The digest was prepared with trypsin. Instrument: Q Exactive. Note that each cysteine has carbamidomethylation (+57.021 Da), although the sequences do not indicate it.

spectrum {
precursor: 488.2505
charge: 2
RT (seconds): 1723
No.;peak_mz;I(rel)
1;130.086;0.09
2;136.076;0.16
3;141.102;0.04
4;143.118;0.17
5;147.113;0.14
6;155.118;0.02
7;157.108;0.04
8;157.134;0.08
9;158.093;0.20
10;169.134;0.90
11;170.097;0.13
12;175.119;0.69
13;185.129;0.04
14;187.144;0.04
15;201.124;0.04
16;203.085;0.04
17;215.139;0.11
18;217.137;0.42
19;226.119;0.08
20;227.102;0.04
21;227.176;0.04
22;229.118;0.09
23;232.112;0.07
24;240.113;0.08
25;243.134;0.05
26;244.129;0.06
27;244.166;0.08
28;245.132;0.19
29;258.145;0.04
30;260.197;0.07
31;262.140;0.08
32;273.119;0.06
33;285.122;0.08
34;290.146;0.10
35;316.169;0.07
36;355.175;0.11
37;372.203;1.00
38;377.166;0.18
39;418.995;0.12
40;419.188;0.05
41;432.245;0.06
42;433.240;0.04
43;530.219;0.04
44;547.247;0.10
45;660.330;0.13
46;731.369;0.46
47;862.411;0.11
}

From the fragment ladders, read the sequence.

Converting the precursor at m/z 488.2505 (2+) to neutral mass gives 974.486 Da.

y series read C-terminus first; origin at water plus a proton (19.018):
y1 175.119: +156.101 = R
y2 290.146: +115.027 = D
y3 419.188: +129.042 = E
y4 547.247: +128.059 = Q
y5 660.330: +113.083 = L/I
y6 731.369: +71.039 = A
y7 862.411: +131.042 = M
Gap between the last y ion and the whole peptide (MH+): 113.08 = L/I

Take a proton (1.007) as the start and read the b series from the N-terminus:
b2 245.132: +244.125 = a gap that fits F + P, or L/I + M (order open)
b3 316.169: +71.037 = A

It matches LMALQEDR, which is 974.486 Da by calculation. The ladders do not distinguish L from I.

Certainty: 0.99
Peak annotations: 175.119 y1, 731.369 y6, 217.137 a2, 158.093 y1-NH3, 245.132 b2, 660.330 y5, 862.411 y7, 290.146 y2, 547.247 y4, 316.169 b3, 273.119 y2-NH3, 419.188 y3, 157.108 y1-H2O, 530.219 y4-NH3